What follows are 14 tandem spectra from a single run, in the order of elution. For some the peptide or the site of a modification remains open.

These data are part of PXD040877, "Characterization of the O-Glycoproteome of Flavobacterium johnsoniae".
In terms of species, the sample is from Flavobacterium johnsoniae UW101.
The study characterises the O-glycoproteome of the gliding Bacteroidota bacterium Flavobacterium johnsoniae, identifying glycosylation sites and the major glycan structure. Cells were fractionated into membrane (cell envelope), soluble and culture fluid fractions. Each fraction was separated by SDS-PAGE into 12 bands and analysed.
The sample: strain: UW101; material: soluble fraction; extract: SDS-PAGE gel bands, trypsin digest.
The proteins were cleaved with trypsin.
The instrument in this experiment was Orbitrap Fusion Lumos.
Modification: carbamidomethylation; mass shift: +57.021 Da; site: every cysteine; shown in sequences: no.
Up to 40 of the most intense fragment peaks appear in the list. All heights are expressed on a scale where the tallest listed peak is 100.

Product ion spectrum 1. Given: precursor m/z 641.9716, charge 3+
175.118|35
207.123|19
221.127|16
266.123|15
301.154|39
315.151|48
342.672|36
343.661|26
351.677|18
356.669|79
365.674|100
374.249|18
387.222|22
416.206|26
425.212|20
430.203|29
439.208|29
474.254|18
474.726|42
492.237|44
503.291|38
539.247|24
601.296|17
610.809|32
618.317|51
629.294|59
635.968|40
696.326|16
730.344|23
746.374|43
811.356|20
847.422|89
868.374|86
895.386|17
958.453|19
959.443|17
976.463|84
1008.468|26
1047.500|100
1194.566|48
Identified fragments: 175.12 = y1 +R; 374.25 = y3 +AK; 503.29 = y4 +E; 618.32 = y5 +D; 746.37 = y6 +Q; 847.42 = y7 +T; 976.46 = y8 +E; 1047.50 = y9 +A; 1194.57 = y10 +F; 492.24 = b4; 629.29 = b5 +H; 315.15 = b5(2+); 730.34 = b6 +T; 365.67 = b6(2+); 439.21 = b7(2+) +F; 474.73 = b8(2+) +A; 539.25 = b9(2+) +E; 811.36 = b14(2+); 601.30 = y5-17; 958.45 = y8-18; 959.44 = y8-17; 356.67 = b6-18(2+); 430.20 = b7-18(2+); 635.97 = precursor-18(3+)
Putative IDs:
- RFMGHTFAETQDEAKR [0.99]
Species: Flavobacterium johnsoniae; Order not shown by the fragments: R1-G4

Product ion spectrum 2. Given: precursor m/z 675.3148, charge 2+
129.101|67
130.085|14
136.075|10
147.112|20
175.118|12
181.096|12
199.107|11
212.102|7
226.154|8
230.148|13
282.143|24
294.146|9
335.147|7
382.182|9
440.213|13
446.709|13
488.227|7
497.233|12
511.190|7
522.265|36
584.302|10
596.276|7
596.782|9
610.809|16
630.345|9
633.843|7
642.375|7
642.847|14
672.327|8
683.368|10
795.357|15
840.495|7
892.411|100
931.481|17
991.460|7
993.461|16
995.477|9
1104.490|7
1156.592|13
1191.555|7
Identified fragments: 175.12 = y1 +R; 522.27 = y4 +SPY; 795.36 = y7 +GTD; 892.41 = y8 +P; 446.71 = y8(2+); 993.46 = y9 +T; 497.23 = y9(2+); 1191.56 = y11 +PT; 596.28 = y11(2+); 488.23 = y9-18(2+); 440.21 = b5-18; 181.10 = int. TP-18; 199.11 = int. TP; 136.08 = immonium Y; 596.78 = y11(2+) isotope
Putative IDs:
- GTPTTPGTDSPYR [0.99]
Species: Flavobacterium johnsoniae; Order not shown by the fragments: G1-T2, P3-T4, G7-D9, S10-Y12

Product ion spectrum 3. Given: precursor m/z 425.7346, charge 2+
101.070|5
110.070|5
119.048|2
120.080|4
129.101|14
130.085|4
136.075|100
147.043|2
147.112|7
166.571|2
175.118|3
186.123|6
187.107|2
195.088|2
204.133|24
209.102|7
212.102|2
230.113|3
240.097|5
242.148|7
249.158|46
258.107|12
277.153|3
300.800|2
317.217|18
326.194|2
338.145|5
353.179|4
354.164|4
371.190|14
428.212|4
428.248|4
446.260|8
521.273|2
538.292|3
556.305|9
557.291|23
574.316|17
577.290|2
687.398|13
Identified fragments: 147.11 = y1 +K; 204.13 = y2 +G; 317.22 = y3 +I; 446.26 = y4 +E; 574.32 = y5 +Q; 687.40 = y6 +L; 277.15 = b2 +YL; 129.10 = y1-18; 130.09 = y1-17; 186.12 = y2-18; 187.11 = y2-17; 428.25 = y4-18; 556.31 = y5-18; 557.29 = y5-17; 249.16 = a2; 230.11 = int. QE-28; 240.10 = int. QE-18; 242.15 = int. LQ; 258.11 = int. QE; 353.18 = int. LQE-18; 371.19 = int. LQE; 428.21 = int. QEIG; 101.07 = immonium Q; 136.08 = immonium Y
Putative IDs:
- YLQEIGK [0.99]
Species: Flavobacterium johnsoniae; Order not shown by the fragments: none

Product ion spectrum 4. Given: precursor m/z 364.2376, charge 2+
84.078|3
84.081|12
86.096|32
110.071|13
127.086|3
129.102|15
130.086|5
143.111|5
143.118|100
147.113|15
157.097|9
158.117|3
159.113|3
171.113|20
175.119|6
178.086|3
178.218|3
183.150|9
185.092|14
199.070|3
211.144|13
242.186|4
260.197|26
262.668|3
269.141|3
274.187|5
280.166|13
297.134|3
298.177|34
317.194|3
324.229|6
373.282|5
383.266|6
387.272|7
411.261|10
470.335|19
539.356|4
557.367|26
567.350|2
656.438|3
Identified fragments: 147.11 = y1 +K; 260.20 = y2 +L; 373.28 = y3 +L; 470.34 = y4 +P; 557.37 = y5 +S; 656.44 = y6 +V; 171.11 = b2 +AV; 129.10 = y1-18; 130.09 = y1-17; 242.19 = y2-18; 539.36 = y5-18; 143.12 = a2; 157.10 = int. SP-28; 183.15 = int. PL-28; 185.09 = int. SP; 211.14 = int. PL; 280.17 = int. SPL-18; 298.18 = int. SPL; 324.23 = int. PLL; 411.26 = int. SPLL; 84.08 = immonium K-17; 86.10 = immonium L/I
Putative IDs:
- AVSPLLK [0.99]
Species: Flavobacterium johnsoniae; Order not shown by the fragments: none

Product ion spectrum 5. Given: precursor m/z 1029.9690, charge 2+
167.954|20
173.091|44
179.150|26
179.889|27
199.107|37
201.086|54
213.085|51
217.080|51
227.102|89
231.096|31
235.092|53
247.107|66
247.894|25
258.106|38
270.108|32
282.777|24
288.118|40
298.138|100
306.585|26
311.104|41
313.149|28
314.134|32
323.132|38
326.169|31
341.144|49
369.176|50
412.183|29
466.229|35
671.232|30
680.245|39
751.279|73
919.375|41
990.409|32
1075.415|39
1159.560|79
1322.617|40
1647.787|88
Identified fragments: 1159.56 = y9; 1322.62 = y10 +Y; 1647.79 = y13 +PDL; 311.10 = b2 +M(ox)Y; 247.11 = b2-64
Putative IDs:
- M(ox)YTPDLYKNENQEEIR [0.90]
Species: Flavobacterium johnsoniae; Order not shown by the fragments: M1-Y2, P4-L6, K8-R16

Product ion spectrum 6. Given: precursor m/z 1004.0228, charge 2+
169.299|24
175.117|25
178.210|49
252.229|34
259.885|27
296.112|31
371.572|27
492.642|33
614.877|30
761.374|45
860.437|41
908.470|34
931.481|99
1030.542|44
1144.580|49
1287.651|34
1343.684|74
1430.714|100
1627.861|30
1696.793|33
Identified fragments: 175.12 = y1 +R; 761.37 = y7; 860.44 = y8 +V; 931.48 = y9 +A; 1030.54 = y10 +V; 1144.58 = y11 +N; 1343.68 = y13 +AQ; 1430.71 = y14 +S
Putative IDs:
- KAITYSAQNVAVGELSEAR [0.90]
Species: Flavobacterium johnsoniae; Order not shown by the fragments: K1-Y5, A7-Q8, G13-A18

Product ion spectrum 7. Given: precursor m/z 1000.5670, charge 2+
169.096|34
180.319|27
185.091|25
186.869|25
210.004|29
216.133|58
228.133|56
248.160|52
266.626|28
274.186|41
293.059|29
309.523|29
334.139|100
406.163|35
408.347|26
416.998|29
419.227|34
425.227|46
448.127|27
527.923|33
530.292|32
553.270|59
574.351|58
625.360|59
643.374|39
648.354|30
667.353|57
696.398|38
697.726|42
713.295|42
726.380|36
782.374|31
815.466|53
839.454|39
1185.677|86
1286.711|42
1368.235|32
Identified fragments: 248.16 = y2 +TK; 574.35 = y5 +NIV; 1185.68 = y12; 1286.71 = y13 +T; 228.13 = b3 +GLG; 530.29 = b6 +SSK; 643.37 = b7 +L; 815.47 = b9 +AT; 625.36 = b7-18; 696.40 = b8-18; 648.35 = b15-18(2+)
Putative IDs:
- GLGSSKLATPSVGGTINIVTK [0.90]
Species: Flavobacterium johnsoniae; Order not shown by the fragments: G1-G3, S4-K6, P10-I16, N17-V19, T20-K21

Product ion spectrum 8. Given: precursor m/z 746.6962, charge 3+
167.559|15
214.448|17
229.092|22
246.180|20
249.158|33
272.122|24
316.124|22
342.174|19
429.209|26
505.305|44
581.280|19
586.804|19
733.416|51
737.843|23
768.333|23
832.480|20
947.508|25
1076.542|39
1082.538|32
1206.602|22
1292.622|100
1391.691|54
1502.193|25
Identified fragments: 505.31 = y4; 733.42 = y6 +ID; 832.48 = y7 +V; 947.51 = y8 +D; 1076.54 = y9 +E; 1292.62 = y11 +SE; 1391.69 = y12 +V; 272.12 = b3 +AAE; 229.09 = int. GGN; 316.12 = int. SGGN; 342.17 = int. GGNL
Putative IDs:
- AAEFSGGNLVSEEDVIDTTKR [0.90]
Species: Flavobacterium johnsoniae; Order not shown by the fragments: A1-E3, F4-L9, S11-E12, I16-D17, T18-R21

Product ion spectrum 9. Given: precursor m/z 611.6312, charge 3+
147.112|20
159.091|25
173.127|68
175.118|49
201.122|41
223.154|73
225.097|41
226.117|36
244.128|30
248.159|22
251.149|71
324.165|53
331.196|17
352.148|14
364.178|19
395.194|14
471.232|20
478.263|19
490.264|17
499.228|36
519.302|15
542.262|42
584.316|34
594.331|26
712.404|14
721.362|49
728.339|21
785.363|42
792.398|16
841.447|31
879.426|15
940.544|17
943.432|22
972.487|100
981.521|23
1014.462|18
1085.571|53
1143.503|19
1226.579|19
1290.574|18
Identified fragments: 147.11 = y1 +K; 248.16 = y2 +T; 395.19 = y3 +M(ox); 542.26 = y4 +F; 728.34 = y5 +W; 785.36 = y6 +G; 943.43 = y8 +SA; 1014.46 = y9 +A; 1143.50 = y10 +E; 1290.57 = y11 +F; 201.12 = b2 +VT; 331.20 = y3-64; 478.26 = y4-64; 721.36 = y6-64; 792.40 = y7-64; 879.43 = y8-64; 499.23 = y9-17(2+); 1226.58 = y11-64; 173.13 = a2; 490.26 = int. VDKF; 159.09 = immonium W
Putative IDs:
- VTVDKFEASAGWFM(ox)TK [0.99]
Species: Flavobacterium johnsoniae; Order not shown by the fragments: V1-T2, V3-K5, S9-A10

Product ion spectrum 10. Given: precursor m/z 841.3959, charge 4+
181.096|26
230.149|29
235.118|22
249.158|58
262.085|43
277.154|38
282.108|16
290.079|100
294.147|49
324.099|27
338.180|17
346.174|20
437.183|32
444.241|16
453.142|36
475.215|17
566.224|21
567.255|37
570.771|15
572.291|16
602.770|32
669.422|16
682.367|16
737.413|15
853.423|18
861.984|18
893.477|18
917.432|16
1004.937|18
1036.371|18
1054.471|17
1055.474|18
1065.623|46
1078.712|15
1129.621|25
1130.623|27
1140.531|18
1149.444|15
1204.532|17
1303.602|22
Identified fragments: 294.15 = y2 +M(ox)K; 1129.62 = y11; 682.37 = y13(2+) +PH; 893.48 = y17(2+); 277.15 = b2 +IY; 437.18 = b3 +C; 566.22 = b4 +E; 230.15 = y2-64; 669.42 = y7-64; 1065.62 = y11-64; 249.16 = a2; 262.09 = int. GGM(ox); 453.14 = int. YCE; 1130.62 = y11 isotope
Putative IDs:
- IYCEIGGGGM(ox)SSDAYHLTAPHPEGIGVIAVM(ox)K [0.60]

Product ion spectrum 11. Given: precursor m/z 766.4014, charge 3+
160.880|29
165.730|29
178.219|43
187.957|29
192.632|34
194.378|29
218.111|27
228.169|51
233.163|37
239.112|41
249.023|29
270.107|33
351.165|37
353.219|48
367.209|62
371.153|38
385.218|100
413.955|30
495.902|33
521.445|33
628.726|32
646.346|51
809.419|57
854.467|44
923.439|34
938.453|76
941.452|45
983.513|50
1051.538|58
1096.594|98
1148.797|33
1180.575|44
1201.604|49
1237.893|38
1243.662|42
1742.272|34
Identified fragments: 385.22 = y3 +HTK; 854.47 = y7; 983.51 = y8 +E; 1096.59 = y9 +L; 1243.66 = y10 +F; 228.17 = b2 +VK; 941.45 = b9; 1201.60 = b11 +LF; 367.21 = y3-18; 923.44 = b9-18; 270.11 = int. DPG; 371.15 = int. PGDT
Putative IDs:
- VKVEDPGDTLFLEDQLIHTK [0.90]
Species: Flavobacterium johnsoniae; Order not shown by the fragments: V1-K2, V3-T9, D14-I17, H18-K20

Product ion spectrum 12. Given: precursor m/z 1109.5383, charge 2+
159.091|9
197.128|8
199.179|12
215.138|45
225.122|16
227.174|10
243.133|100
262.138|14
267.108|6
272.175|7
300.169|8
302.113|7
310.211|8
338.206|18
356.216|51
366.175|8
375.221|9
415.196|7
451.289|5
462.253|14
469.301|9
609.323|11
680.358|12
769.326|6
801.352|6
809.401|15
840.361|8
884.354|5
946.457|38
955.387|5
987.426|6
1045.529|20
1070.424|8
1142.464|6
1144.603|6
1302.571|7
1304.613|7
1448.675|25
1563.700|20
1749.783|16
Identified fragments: 262.14 = y2 +DK; 375.22 = y3 +L; 462.25 = y4 +S; 609.32 = y5 +F; 680.36 = y6 +A; 809.40 = y7 +E; 946.46 = y8 +H; 1045.53 = y9 +V; 1144.60 = y10 +V; 1304.61 = y11 +C; 1448.68 = y13 +GS; 1563.70 = y14 +D; 1749.78 = y15 +W; 243.13 = b2 +EL; 356.22 = b3 +I; 469.30 = b4 +L; 225.12 = b2-18; 338.21 = b3-18; 451.29 = b4-18; 215.14 = a2; 199.18 = int. LI-28; 227.17 = int. LI; 267.11 = int. HE; 272.18 = int. LW-28; 300.17 = int. LW; 302.11 = int. WD; 366.18 = int. VHE; 415.20 = int. LWD; 159.09 = immonium W
Putative IDs:
- ELILWDGSCVVHEAFSLDK [0.99]
Species: Flavobacterium johnsoniae; Order not shown by the fragments: E1-L2, G7-S8, D18-K19

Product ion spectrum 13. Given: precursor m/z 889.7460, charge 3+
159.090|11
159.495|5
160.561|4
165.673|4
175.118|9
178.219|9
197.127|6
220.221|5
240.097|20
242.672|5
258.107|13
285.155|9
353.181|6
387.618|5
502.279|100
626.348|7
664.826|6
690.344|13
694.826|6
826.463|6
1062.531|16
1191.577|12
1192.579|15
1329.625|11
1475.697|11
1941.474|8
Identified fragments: 175.12 = y1 +R; 502.28 = y4 +PVM; 1062.53 = y9; 1191.58 = y10 +E; 664.83 = y11(2+) +H; 1475.70 = y12 +F; 258.11 = b2 +EQ; 240.10 = b2-18; 353.18 = b3-18; 197.13 = int. PV; 285.16 = int. LGN; 159.09 = immonium W; 1192.58 = y10 isotope
Putative IDs:
- EQLGNWYGMLFHEGQFLDPVMR [0.90]
Species: Flavobacterium johnsoniae; Order not shown by the fragments: E1-Q2, L3-L10, G14-D18, P19-M21

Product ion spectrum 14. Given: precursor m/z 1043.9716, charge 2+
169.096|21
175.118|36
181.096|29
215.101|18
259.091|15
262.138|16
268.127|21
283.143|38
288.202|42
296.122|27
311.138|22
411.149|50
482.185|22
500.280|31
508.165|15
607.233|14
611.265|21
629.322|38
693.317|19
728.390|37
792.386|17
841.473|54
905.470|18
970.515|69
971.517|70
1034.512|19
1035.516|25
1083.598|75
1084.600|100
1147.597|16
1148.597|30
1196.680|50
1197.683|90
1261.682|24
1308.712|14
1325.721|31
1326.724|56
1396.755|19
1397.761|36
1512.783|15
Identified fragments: 262.14 = y2 +DK; 611.27 = y5 +SFD; 311.14 = b2 +FY; 283.14 = a2
Putative IDs:
- FYEEVMGFVNFLSFDDK [0.60]